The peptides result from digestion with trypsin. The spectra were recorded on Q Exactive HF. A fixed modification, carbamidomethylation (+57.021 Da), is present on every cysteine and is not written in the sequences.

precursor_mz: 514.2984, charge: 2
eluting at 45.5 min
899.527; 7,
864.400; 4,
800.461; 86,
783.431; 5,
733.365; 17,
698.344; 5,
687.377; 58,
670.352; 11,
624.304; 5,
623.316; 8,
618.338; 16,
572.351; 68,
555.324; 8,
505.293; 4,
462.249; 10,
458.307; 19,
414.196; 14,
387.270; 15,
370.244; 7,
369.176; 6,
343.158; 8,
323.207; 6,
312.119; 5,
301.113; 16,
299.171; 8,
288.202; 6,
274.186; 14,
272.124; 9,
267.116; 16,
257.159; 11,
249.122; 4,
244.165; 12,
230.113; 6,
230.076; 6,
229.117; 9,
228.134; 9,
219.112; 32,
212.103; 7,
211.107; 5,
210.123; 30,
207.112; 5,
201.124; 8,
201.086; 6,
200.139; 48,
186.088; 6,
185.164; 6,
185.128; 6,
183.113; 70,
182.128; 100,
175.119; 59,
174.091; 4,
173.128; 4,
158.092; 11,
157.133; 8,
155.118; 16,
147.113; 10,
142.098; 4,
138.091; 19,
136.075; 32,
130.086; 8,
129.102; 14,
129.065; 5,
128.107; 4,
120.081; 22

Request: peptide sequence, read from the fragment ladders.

Precursor: m/z 514.2984; charge: 2+; neutral mass: 1026.582 Da.

Series: y; read from: C-terminus; start: water plus a proton (19.018):
y1 175.119: +156.101 = R
y2 274.186: +99.067 = V
y3 387.270: +113.084 = L/I
y4 458.307: +71.037 = A
y5 572.351: +114.044 = N
y6 687.377: +115.026 = D
y7 800.461: +113.084 = L/I
y8 899.527: +99.066 = V
From the last y ion to the whole peptide (MH+): 128.06 = Q

The spectrum is assigned to QVLDNALVR, calculated mass 1026.582 Da. Note that the steps do not separate L from I.

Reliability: very strong, 99%
What each peak is:
AL-CO internal: 157.13
y1-NH3: 158.09
y1: 175.12
AL internal: 185.13
NA internal: 186.09
a2: 200.14
LD-CO internal: 201.12
b2-H2O: 210.12
b2-NH3: 211.11
b2: 228.13
LD internal: 229.12
DN internal: 230.08
y2-NH3: 257.16
y2: 274.19
NAL internal: 299.17
DNA internal: 301.11
b3-H2O: 323.21
LDN internal: 343.16
y3-NH3: 370.24
y3: 387.27
LDNA internal: 414.20
y4: 458.31
p-H2O++: 505.29
y5-NH3: 555.32
y5: 572.35
b6-H2O: 623.32
y6-NH3: 670.35
y6: 687.38
y7-NH3: 783.43
y7: 800.46
y8: 899.53